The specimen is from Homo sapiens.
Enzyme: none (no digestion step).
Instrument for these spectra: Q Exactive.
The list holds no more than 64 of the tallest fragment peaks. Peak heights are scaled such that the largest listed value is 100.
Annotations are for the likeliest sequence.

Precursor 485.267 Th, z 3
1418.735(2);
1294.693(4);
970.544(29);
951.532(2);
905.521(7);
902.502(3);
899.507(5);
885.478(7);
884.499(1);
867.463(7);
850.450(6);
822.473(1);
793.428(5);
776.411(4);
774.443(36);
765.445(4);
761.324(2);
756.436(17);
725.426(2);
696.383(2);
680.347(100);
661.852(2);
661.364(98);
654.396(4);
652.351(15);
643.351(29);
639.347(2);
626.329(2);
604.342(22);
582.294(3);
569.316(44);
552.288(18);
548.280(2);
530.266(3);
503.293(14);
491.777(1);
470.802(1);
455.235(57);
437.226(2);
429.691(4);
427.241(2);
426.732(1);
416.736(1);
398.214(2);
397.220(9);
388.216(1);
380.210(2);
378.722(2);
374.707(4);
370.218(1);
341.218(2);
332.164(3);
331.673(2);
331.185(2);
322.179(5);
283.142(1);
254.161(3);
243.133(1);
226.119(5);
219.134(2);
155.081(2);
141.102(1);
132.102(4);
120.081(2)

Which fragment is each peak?
y1 +L at 132.102, y5 at 503.293, y6 +T at 604.342, y7 +G at 661.364, y7^2 at 331.185, y8 +L at 774.443, y9 +Q at 902.502, b2 +RP at 254.161, b4 +GS at 398.214, b5 +G at 455.235, b6 +P at 552.288, b7 +Q at 680.347, b8 +L at 793.428, b8^2 at 397.220, b9 +G at 850.450, b14^2 at 661.852, y7-H2O at 643.351, y7-H2O^2 at 322.179, y8-H2O at 756.436, y8-H2O^2 at 378.722, y9-H2O at 884.499, y9-NH3 at 885.478, b5-H2O at 437.226, b7-H2O^2 at 331.673, b7-NH3^2 at 332.164, b8-NH3 at 776.411, b8-H2O^2 at 388.216, a4 at 370.218, a5 at 427.241, a7 at 652.351, internal PG at 155.081, internal PQ at 226.119, internal GPQ at 283.142

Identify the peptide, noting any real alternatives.
RPGSGPQLGTGRGTL (firm, 99%)

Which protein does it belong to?
PDZ domain-containing protein GIPC1 (GIPC1, O14908), residues 229 to 243.

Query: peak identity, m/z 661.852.
mz=661.852; ion=b14^2; description=the first 14 residues (RPGSGPQLGTGRGT), charge 2+